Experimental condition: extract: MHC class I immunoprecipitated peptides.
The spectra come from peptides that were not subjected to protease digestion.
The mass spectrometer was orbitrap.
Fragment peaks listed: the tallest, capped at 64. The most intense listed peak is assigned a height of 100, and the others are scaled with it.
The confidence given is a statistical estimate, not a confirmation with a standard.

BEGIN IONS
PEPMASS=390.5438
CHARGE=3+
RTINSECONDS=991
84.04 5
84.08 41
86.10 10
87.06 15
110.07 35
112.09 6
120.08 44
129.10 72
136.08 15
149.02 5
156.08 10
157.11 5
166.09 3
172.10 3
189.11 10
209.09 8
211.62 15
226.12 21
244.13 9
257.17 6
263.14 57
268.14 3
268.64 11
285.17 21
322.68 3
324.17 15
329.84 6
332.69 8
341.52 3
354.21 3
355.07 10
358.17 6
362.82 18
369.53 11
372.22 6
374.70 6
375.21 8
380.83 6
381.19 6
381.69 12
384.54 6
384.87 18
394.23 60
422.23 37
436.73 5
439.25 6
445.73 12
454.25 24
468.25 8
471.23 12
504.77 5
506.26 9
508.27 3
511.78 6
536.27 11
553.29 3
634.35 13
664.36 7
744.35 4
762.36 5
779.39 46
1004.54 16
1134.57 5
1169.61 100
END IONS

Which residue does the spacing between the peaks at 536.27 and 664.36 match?
A gap of 128.09 fits lysine (K), residue mass 128.09.

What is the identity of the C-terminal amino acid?
Phenylalanine, written F.

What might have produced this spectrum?
RQHNKDKPF - firm

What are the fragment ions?
imm(Q-17) 84.04; imm(K-17) 84.08; imm(N) 87.06; imm(H) 110.07; imm(R-17) 112.09; imm(F) 120.08; y1 166.09; b3^2 211.62; int(KD) 244.13; a2 257.17; y2 263.14; b2-17 268.14; b4^2 268.64; b2 285.17; b5-17^2 324.17; b5^2 332.69; int(NKD) 358.17; int(KDK) 372.22; y6^2 374.70; b6-18^2 381.19; b6-17^2 381.69; parent-18^3 384.54; parent-17^3 384.87; a3 394.23; b3 422.23; b7-17^2 445.73; b7^2 454.25; y4 506.26; a4 508.27; b4 536.27; y5 634.35; b5 664.36; b6-17 762.36; b6 779.39; b8 1004.54; parent 1169.61

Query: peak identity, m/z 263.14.
Ion: y2. m/z: 263.14. Corresponds to the last 2 residues (PF), charge 1+.

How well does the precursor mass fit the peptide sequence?
Calculated m/z 390.5440 implies an error of -0.5 ppm.